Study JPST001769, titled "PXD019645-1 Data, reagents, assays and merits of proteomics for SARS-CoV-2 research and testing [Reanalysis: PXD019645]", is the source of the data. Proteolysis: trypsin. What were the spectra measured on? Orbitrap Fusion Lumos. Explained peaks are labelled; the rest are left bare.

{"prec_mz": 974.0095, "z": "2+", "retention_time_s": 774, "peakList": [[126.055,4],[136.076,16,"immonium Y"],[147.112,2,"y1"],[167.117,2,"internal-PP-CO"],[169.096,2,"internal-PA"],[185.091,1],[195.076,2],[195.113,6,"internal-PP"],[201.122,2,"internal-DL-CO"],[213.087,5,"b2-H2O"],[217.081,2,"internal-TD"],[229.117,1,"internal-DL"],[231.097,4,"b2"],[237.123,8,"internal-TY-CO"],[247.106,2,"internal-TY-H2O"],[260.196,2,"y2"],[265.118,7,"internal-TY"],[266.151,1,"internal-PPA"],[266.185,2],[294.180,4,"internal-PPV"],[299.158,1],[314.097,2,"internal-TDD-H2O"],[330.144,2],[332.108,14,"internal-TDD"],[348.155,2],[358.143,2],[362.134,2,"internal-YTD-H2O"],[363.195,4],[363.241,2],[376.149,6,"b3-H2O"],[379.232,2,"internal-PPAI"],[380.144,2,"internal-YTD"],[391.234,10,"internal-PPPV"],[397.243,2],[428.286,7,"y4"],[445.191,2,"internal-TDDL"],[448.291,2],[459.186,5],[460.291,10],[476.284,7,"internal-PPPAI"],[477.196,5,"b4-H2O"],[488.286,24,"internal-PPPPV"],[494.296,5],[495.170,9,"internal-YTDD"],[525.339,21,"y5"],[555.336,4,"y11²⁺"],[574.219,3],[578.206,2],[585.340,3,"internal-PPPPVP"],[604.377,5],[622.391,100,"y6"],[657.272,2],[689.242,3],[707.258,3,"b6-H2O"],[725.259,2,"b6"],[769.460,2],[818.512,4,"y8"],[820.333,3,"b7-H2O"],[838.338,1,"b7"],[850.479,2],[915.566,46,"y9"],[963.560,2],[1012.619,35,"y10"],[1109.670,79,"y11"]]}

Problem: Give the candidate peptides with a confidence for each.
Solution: ETYTDDLPPPPVPPPAIK (0.99)

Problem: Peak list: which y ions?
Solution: y1, y2, y4, y5, y6, y8, y9, y10 and y11.

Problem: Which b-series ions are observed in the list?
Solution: b2, b6 and b7.

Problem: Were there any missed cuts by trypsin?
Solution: Zero missed sites.

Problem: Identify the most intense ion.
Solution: The ion y6 gives the peak at m/z 622.391; it corresponds to the last 6 residues (PPPAIK), charge 1+.